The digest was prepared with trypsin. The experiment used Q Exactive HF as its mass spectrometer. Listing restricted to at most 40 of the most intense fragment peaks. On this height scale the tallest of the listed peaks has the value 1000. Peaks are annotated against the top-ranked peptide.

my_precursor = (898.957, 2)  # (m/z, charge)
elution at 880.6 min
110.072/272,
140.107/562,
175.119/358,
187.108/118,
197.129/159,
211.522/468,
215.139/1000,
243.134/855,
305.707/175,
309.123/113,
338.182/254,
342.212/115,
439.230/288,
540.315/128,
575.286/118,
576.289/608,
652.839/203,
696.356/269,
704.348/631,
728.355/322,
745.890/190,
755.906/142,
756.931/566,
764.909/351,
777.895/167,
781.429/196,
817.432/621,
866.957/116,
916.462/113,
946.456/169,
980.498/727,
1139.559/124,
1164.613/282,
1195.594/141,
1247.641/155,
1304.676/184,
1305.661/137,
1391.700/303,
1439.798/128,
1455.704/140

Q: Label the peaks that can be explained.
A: Imm-H at 110.072; y1+ at 175.119; int VS at 187.108; a2+ at 215.139; b2+ at 243.134; y2+ at 338.182; y3+ at 439.230; y4+ at 576.289; y11-CH4SO++ at 696.356; y5+ at 704.348; y11++ at 728.355; y12-CH4SO++ at 745.890; y12++ at 777.895; y6+ at 817.432; precursor-CH4SO++ at 866.957; y7+ at 980.498; y8+ at 1164.613; y10-CH4SO+ at 1304.676; y11-CH4SO+ at 1391.700; y11+ at 1455.704

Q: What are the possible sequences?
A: EIVSGM[Oxidation]K[Propionyl]YIQHTYR [90%]

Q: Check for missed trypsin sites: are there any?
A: None.

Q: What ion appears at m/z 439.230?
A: The peak at m/z 439.230 is y3+: the last 3 residues (TYR), charge 1+.

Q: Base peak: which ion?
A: m/z 215.139 is due to a2+, that is, the first 2 residues (EI), charge 1+, minus CO.

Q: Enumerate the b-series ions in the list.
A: b2.